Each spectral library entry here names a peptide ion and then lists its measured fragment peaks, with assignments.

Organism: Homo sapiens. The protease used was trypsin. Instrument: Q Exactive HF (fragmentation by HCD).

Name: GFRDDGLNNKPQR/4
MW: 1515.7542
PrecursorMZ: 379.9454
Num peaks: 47
110.072 11
120.081 38 imm(F)
129.103 34
157.133 9
158.092 8 y1-NH3
161.953 7
166.061 12
173.092 9
175.120 44 y1
177.101 13 a2
183.113 38
201.124 41
226.118 14
230.007 7
251.047 14
257.163 9
267.167 8
288.203 23
297.179 8
302.952 69
321.689 14 y5^2
322.678 40
323.138 13
330.159 11
358.181 19
359.240 39
362.209 16
367.185 19
400.230 100 y3
431.572 18
438.227 19 y11^3
460.290 47
461.282 9
463.927 12
476.228 9 b4
497.032 8
507.292 17
513.313 11
528.328 16 y4
531.324 89
575.316 17
591.249 15 b5
642.370 8 y5
644.339 10
648.278 41 b6
948.837 8
1262.552 9
Probability correct: 0.99